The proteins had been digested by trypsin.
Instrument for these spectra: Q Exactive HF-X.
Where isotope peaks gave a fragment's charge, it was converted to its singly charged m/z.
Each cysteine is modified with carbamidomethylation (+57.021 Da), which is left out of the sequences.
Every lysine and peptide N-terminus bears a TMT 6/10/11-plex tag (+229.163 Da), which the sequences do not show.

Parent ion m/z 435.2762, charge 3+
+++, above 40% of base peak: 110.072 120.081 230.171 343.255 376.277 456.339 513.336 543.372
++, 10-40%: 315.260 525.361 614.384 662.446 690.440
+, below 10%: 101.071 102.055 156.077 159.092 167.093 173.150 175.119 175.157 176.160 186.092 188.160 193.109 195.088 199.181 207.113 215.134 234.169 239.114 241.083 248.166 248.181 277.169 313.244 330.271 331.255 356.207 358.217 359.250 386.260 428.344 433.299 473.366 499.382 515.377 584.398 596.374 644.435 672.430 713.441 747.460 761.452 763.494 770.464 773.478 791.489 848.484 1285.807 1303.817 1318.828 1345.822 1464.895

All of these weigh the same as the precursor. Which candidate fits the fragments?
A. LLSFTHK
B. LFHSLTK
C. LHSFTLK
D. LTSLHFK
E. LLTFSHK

Option A, LLSFTHK. b and y ions matched in the spectrum: 10 for A, 2 for B, 2 for C, 3 for D and 6 for E.

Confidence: 99%
Fragment assignments: 376.28 y1, 513.34 y2, 614.38 y3, 761.45 y4, 848.48 y5, 343.26 b1, 456.34 b2, 543.37 b3, 690.44 b4, 791.49 b5, 359.25 y1-NH3, 596.37 y3-H2O, 525.36 b3-H2O, 672.43 b4-H2O, 773.48 b5-H2O, 315.26 a1, 428.34 a2, 515.38 a3, 662.45 a4, 763.49 a5, 1303.82 parent, 239.11 TH internal, 110.07 imm. H, 120.08 imm. F, 230.17 whole tag